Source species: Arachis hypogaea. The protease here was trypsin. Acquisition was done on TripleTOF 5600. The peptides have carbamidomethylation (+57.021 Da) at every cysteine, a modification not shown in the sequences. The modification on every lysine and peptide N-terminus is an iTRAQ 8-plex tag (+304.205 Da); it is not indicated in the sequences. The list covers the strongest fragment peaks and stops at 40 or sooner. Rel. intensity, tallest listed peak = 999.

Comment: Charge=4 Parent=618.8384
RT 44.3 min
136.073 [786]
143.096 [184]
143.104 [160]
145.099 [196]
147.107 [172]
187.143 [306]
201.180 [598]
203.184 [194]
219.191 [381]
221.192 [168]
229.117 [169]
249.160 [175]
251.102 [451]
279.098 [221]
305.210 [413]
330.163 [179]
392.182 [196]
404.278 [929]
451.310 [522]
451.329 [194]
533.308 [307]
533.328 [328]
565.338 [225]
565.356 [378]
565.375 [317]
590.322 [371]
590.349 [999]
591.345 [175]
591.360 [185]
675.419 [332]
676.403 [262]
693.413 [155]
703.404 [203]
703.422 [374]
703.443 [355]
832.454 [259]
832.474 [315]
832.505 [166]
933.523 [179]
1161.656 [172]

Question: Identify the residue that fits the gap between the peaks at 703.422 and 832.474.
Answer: They sit 129.052 apart, and that matches glutamate (E) (residue mass 129.043).

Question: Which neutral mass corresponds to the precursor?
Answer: 2471.324 Da, where the mass equals 4 times (m/z − 1.00728).

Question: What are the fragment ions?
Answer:
y1 +K	451.310
y2 +N	565.356
y3 +Q	693.413
b1 +V	404.278
b2 +E	533.328
b3 +G	590.349
b4 +L	703.422
b5 +E	832.474
b6 +T	933.523
y3-NH3	676.403
internal-LD	229.117
internal-DY-CO	251.102
internal-DY	279.098
internal-TLD	330.163
internal-LDY	392.182
imm(Y)	136.073
intact tag	305.210

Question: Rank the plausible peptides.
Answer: VEGLETLDYLDNLQNK (99%)

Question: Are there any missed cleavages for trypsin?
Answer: The peptide contains none.

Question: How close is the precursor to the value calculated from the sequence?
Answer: Against the calculated m/z of 618.8415, the error is -5.0 ppm.